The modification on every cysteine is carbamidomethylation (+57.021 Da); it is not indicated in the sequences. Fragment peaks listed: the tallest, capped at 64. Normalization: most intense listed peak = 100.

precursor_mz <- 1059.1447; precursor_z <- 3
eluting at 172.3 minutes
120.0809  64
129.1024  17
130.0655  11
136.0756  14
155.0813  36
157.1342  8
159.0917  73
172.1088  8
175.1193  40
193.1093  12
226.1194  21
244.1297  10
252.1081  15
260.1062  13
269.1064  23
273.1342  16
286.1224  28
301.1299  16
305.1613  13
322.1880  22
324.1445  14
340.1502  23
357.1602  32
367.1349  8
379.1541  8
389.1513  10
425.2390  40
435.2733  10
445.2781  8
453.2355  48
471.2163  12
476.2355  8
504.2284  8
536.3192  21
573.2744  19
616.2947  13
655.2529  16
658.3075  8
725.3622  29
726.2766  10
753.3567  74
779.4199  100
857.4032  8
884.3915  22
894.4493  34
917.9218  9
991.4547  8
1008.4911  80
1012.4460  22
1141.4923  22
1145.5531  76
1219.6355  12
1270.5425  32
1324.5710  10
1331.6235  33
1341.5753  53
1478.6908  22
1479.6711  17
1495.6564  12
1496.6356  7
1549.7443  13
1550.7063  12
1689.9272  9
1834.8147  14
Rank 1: [Gln->pyro-Glu]-QLDLYHMQEEAPGMAFWHNDGWTIFR
Certainty: 99%
Not ruled out: nothing close
Mods: cyclisation to pyroglutamate on the N-terminus
Precursor mass error: +0.2 ppm
Share of listed intensity explained: 87%
Bond coverage: 21 of 25
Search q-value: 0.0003
Protein match: Threonine--tRNA ligase (thrS, B4ETK6)
Position in protein: 250-275
Species: Proteus mirabilis
Assigned peaks:
- 120.0809: F immonium
- 136.0756: Y immonium
- 155.0813: internal PG
- 159.0917: W immonium
- 175.1193: y1
- 226.1194: internal APG
- 252.1081: internal HN
- 260.1062: internal MQ
- 269.1064: internal HM
- 273.1342: internal YH-CO
- 286.1224: internal PGM
- 301.1299: internal YH
- 305.1613: y2-NH3
- 322.1880: y2
- 324.1445: internal WH
- 340.1502: b3
- 357.1602: internal APGM
- 367.1349: internal HND
- 389.1513: internal MQE
- 425.2390: a4
- 435.2733: y3
- 453.2355: b4
- 471.2163: internal FWH
- 504.2284: internal PGMAF
- 536.3192: y4
- 573.2744: y9 2+
- 616.2947: b5
- 725.3622: a6
- 753.3567: b6
- 779.4199: y6
- 884.3915: b7
- 894.4493: y7
- 917.9218: y15 2+
- 991.4547: y8-NH3
- 1008.4911: y8
- 1012.4460: b8
- 1141.4923: b9
- 1145.5531: y9
- 1270.5425: b10
- 1324.5710: b11-NH3
- 1331.6235: y10
- 1341.5753: b11
- 1478.6908: y11
- 1495.6564: b13
- 1549.7443: y12
- 1834.8147: y15

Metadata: Organisms in this study: Candida albicans and Proteus mirabilis HI4320. The digest was prepared with trypsin. The peptides were measured on Q Exactive HF.